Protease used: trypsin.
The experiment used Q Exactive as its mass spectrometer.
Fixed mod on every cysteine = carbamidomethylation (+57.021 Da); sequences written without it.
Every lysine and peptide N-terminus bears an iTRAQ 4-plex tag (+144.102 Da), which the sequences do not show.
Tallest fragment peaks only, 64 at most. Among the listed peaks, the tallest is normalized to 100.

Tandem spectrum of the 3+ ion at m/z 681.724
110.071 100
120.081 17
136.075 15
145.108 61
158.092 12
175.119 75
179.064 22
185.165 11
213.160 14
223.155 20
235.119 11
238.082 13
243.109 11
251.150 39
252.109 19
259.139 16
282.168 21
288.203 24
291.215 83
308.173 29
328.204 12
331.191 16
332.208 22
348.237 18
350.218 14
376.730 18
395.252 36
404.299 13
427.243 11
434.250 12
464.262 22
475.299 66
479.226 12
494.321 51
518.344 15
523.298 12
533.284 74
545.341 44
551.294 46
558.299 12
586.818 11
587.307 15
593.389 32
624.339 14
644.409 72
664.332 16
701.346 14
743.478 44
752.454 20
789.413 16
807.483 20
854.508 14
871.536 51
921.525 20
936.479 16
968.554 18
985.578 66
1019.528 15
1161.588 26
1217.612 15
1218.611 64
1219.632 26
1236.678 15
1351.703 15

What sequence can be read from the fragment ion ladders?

Since the precursor at m/z 681.724 has charge 3+, its neutral mass is 2042.150 Da.

y series, C-terminal end first, starting from the mass of water plus a proton (19.018):
y1 175.119: +156.101 = R
y? 545.341: +370.222 = residues left unassigned
y? 644.409: +99.068 = V
y? 743.478: +99.069 = V
y? 871.536: +128.058 = Q
y? 985.578: +114.042 = N
y? 1236.678: +251.100 = a gap that fits H + N (order open)
y? 1351.703: +115.025 = D
Last y -> MH+ (whole peptide): 691.45 = residues left unassigned

b series, reading in from the N-terminus, initial value a proton (1.007):
b1 282.168: +281.161 = H with the terminal +144.10
b2 395.252: +113.084 = L/I
b3 494.321: +99.069 = V
b4 593.389: +99.068 = V
b6 807.483: +214.094 = a gap that fits D + V (order open)
b7 921.525: +114.042 = N

Between the cleavages of b 593.389 and y 1351.703, by the precursor mass: 99.07 = V
Between the cleavages of b 921.525 and y 985.578, by the precursor mass: 137.06 = H

Result: HLVVVDNHNQVV[370.222]R, incomplete where a mass is shown. L = Leu or Ile.

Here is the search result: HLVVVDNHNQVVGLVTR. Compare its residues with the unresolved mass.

370.222 = GLVT (calculated 370.222)
The whole peptide comes to 2042.151 Da, against 2042.150 measured.

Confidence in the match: 99%
Annotated peaks: 110.07 = immonium H, 145.11 = tag ion, 158.09 = y1-NH3, 175.12 = y1, 185.17 = int. LV-CO, 213.16 = int. LV, 243.11 = int. NQ, 252.11 = int. NH, 259.14 = y2-NH3, 282.17 = b1, 395.25 = b2, 494.32 = b3, 545.34 = y5, 586.82 = b9++, 593.39 = b4, 644.41 = y6, 743.48 = y7, 807.48 = b6, 854.51 = y8-NH3, 871.54 = y8, 921.53 = b7, 968.55 = y9-NH3, 985.58 = y9, 1236.68 = y11, 1351.70 = y12